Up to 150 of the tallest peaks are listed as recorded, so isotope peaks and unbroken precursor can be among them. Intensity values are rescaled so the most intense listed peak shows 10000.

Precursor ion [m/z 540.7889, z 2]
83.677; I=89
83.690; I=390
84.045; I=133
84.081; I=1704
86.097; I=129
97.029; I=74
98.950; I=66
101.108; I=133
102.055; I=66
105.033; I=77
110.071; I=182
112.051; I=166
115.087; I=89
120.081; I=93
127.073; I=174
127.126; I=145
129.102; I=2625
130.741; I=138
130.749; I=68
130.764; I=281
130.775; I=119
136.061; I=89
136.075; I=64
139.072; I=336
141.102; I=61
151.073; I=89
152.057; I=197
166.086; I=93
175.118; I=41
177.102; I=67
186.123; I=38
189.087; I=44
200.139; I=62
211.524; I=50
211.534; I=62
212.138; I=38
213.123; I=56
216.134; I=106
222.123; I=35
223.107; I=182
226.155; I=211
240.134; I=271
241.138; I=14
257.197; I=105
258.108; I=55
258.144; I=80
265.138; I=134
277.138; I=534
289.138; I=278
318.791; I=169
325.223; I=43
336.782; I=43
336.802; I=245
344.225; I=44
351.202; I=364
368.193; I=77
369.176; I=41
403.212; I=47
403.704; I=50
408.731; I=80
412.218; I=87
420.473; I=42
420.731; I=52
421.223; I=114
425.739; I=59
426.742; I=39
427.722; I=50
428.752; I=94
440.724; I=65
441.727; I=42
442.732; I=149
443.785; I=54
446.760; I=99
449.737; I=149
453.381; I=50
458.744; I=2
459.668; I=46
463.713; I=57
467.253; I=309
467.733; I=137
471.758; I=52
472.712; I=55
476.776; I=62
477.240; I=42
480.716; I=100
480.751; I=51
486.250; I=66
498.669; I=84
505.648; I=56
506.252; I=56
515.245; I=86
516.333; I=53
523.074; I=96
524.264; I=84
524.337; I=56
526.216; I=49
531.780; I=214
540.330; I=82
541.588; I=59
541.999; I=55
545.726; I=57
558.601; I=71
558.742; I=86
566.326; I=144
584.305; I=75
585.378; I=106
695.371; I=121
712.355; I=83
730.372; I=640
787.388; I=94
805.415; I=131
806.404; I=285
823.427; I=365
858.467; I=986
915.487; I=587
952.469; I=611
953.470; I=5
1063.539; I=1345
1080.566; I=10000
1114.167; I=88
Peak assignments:
166.09,y1
223.11,y2
351.20,y3
566.33,y5
695.37,y6
823.43,y7
412.22,y7(2+)
952.47,y8
258.14,b2
515.25,b4
730.37,b6
858.47,b7
915.49,b8
805.42,y7-H2O
806.40,y7-NH3
403.21,y7-H2O(2+)
403.70,y7-NH3(2+)
467.73,y8-H2O(2+)
240.13,b2-H2O
368.19,b3-H2O
369.18,b3-NH3
712.36,b6-H2O
420.73,b7-H2O(2+)
421.22,b7-NH3(2+)
449.74,b8-NH3(2+)
101.11,a1
531.78,precursor-H2O(2+)
1080.57,precursor
344.23,internal SKK
84.05,imm(E-H2O)
84.08,imm(K-NH3)
102.06,imm(E)
120.08,imm(F)
241.14,b2-H2O 13C
953.47,y8 13C
Likeliest peptide: KEQESKKGF [99%]
Mods: none; Formula: C47H77N13O16; Explained intensity: 60%; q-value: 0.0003; From protein: DNA-directed RNA polymerase II subunit RPB2 (POLR2B, P30876); Organism: Homo sapiens; Precursor neutral mass: 1079.563 Da; Order not fixed by the main ion series: S5-K6

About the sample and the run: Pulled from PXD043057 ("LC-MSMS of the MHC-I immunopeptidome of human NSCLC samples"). The sample was taken from Homo sapiens. Conditions of this sample: material: lung tumor tissue; clinical group: non-small cell lung carcinoma; extract: MHC class I immunoprecipitation (W6/32), eluted peptides. Which protease was used? None; the peptides were measured undigested. Instrument used: orbitrap.